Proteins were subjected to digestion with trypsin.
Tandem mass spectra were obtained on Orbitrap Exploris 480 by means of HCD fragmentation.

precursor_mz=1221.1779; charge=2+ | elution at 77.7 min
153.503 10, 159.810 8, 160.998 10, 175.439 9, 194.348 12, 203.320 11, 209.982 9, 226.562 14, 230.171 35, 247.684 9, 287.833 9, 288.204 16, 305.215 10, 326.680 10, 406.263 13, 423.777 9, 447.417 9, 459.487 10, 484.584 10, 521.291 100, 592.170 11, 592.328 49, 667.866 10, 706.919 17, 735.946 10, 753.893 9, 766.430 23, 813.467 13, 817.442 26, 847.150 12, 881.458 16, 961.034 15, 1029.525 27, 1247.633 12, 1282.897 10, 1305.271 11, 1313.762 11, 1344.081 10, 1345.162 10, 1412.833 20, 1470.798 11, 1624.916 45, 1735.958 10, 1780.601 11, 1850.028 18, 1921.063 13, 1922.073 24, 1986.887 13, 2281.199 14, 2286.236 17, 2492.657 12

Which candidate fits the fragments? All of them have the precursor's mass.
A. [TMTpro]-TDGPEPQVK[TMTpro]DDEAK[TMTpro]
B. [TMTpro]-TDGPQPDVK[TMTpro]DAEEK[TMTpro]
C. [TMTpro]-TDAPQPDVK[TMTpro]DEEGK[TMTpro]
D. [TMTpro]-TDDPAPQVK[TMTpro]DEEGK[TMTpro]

[TMTpro]-TDAPQPDVK[TMTpro]DEEGK[TMTpro] (C). Matches among the b and y ions: 10 for A, 4 for B, 14 for C and 10 for D.

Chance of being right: 0.99
Peak annotations: b2 (521.291); b3 (592.328); y9 (1624.916); b7 (1029.525); b5 (817.442); y12 isotope (1922.073); y4 (766.430); y7 (1412.833); y11 (1850.028); y7^2 (706.919); y5 (881.458); y12^2 (961.034); y12 (1921.063); b1 (406.263); y6 (1313.762); y10-17 (1735.958); intact tag (305.215)